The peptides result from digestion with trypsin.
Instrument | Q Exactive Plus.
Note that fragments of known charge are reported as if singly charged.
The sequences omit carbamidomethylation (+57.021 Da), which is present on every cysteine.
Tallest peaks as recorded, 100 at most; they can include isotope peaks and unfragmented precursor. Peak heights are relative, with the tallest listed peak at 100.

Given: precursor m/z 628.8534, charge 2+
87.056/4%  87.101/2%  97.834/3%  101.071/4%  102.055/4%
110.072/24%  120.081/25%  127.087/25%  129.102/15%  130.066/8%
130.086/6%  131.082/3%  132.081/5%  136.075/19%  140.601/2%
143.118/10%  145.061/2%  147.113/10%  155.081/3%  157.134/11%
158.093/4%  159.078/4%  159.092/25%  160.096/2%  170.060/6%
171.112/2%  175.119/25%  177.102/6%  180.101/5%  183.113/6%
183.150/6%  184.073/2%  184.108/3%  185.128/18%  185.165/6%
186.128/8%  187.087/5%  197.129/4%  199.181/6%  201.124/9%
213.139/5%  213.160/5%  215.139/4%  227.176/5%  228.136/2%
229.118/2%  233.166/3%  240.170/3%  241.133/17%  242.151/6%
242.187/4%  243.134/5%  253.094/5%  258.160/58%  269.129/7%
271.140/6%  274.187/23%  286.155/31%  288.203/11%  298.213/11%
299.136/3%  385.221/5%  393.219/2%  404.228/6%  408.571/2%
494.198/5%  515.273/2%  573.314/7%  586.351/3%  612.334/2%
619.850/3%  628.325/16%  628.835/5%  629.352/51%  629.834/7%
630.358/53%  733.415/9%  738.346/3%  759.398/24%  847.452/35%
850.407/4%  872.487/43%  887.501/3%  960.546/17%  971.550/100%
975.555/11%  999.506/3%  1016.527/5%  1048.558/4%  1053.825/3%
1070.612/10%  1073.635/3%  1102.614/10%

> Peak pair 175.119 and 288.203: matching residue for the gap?
The residue mass of leucine or isoleucine (L/I) is 113.084, which matches the gap of 113.084.

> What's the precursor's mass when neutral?
1255.692 Da = 2 × (m/z − 1.00728).

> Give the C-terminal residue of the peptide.
It is arginine (R).

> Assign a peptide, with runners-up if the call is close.
WVVLEENVLR
Confidence: 0.99

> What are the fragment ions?
87.06,Imm-N
102.06,Imm-E
158.09,y1-NH3
159.09,Imm-W
160.10,Imm-W iso1
175.12,y1
258.16,a2
286.16,b2
288.20,y2
385.22,b3
619.85,precursor-H2O++
759.40,y6
872.49,y7
971.55,y8
1070.61,y9

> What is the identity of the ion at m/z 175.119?
The annotation at m/z 175.119 is y1, which stands for the last residue (R), charge 1+.